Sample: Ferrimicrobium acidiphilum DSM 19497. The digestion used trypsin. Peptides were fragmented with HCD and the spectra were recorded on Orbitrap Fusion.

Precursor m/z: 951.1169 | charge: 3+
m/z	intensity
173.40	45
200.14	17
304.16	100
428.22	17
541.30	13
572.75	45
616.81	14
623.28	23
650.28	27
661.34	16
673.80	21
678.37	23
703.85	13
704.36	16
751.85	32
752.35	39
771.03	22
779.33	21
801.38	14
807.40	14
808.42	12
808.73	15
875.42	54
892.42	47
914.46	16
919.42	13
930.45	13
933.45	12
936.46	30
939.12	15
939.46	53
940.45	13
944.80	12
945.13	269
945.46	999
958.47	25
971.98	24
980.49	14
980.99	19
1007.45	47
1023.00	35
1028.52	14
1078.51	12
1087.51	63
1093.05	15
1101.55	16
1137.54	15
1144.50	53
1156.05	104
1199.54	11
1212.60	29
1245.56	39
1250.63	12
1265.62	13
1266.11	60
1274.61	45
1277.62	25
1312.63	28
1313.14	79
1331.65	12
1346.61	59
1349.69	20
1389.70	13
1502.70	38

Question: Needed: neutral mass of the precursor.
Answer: 2850.329 Da, where the mass equals 3 times (m/z − 1.00728).

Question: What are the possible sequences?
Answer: QVAELHEEGGSLVGVTTHDLESGSDER, probability 99%

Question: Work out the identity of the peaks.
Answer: 945.46 (parent-NH3³⁺); 945.13 (parent-H2O³⁺); 1156.05 (y22²⁺); 304.16 (y2); 1313.14 (y25²⁺ isotope); 1087.51 (y21²⁺); 1266.11 (b25-NH3²⁺); 1346.61 (y12); 875.42 (y25³⁺); 1144.50 (y10); 892.42 (y17-H2O²⁺); 1007.45 (y9); 1274.61 (b25²⁺); 572.75 (y10²⁺); 752.35 (y14²⁺ isotope); 1245.56 (y11); 1502.70 (y14); 1023.00 (y20²⁺); 751.85 (y14²⁺); 936.46 (b8); 1212.60 (y23²⁺); 1312.63 (y25²⁺); 650.28 (y6); 958.47 (y19²⁺); 971.98 (b19-NH3²⁺); 623.28 (y11²⁺); 678.37 (b6); 779.33 (y7); 673.80 (y12²⁺); 1349.69 (b13); 980.99 (b19²⁺ isotope); 200.14 (a2); 428.22 (b4); 661.34 (b6-NH3); 1101.55 (b21²⁺); 914.46 (b18-NH3²⁺); 1137.54 (b11); 1093.05 (b21-NH3²⁺); 980.49 (b19²⁺); 801.38 (y15²⁺); 1028.52 (b20-NH3²⁺); 807.40 (b7); 616.81 (b12-H2O²⁺); 1265.62 (b25-H2O²⁺); 703.85 (b14²⁺); 919.42 (b8-NH3); 541.30 (b5); 1389.70 (b14-NH3); 1250.63 (b12); 1078.51 (y21-H2O²⁺)